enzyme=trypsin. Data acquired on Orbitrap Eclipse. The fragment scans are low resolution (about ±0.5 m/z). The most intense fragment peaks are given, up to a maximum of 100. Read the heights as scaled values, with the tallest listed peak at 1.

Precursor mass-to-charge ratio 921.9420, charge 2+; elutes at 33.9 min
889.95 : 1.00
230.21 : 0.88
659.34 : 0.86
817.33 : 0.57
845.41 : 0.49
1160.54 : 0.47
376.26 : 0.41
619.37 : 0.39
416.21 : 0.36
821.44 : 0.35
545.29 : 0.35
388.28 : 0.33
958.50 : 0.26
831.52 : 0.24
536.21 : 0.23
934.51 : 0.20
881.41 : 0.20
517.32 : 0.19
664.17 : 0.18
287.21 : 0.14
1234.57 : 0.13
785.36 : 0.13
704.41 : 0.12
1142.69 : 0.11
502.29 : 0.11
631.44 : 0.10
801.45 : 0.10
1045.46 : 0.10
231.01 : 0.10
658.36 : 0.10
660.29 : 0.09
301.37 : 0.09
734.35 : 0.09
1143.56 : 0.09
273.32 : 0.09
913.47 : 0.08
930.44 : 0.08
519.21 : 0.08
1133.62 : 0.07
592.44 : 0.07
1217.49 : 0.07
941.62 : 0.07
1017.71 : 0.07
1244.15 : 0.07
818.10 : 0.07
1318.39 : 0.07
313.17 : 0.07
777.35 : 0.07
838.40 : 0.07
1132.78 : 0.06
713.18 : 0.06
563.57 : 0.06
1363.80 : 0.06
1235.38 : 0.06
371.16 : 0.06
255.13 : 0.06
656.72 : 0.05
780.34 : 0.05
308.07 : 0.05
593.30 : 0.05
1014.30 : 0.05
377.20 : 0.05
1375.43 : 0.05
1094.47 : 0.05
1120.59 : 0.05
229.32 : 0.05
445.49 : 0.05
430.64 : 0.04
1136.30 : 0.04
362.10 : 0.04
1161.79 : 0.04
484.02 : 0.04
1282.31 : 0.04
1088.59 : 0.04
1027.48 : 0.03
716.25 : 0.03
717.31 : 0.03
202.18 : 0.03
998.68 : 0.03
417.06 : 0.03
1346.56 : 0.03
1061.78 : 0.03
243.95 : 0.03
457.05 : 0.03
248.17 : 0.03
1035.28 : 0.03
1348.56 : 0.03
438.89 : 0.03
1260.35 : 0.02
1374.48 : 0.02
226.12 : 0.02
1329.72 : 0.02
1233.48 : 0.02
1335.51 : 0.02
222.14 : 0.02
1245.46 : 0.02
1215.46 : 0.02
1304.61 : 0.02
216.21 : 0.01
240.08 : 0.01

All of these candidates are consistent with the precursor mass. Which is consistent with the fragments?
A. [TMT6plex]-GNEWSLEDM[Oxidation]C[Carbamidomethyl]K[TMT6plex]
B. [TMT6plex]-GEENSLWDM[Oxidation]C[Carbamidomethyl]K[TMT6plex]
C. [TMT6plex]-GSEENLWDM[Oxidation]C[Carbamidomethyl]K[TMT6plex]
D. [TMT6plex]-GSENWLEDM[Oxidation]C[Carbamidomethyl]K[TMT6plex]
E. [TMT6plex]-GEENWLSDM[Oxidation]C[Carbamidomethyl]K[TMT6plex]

Option E. Matched ions (b and y): 6 for A, 9 for B, 5 for C, 5 for D and 12 for E.

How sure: very high, 99%
Fragment matches: 287.21 [b1] | 376.26 [y1] | 377.20 [y1 isotope] | 388.28 [a2] | 416.21 [b2] | 417.06 [b2 isotope] | 517.32 [a3] | 519.21 [y2-NH3] | 536.21 [y2] | 545.29 [b3] | 631.44 [a4] | 659.34 [b4] | 660.29 [b4 isotope] | 780.34 [y4-H2O] | 845.41 [b5] | 958.50 [b6] | 1027.48 [b7-H2O] | 1045.46 [b7] | 1142.69 [b8-H2O] | 1160.54 [b8]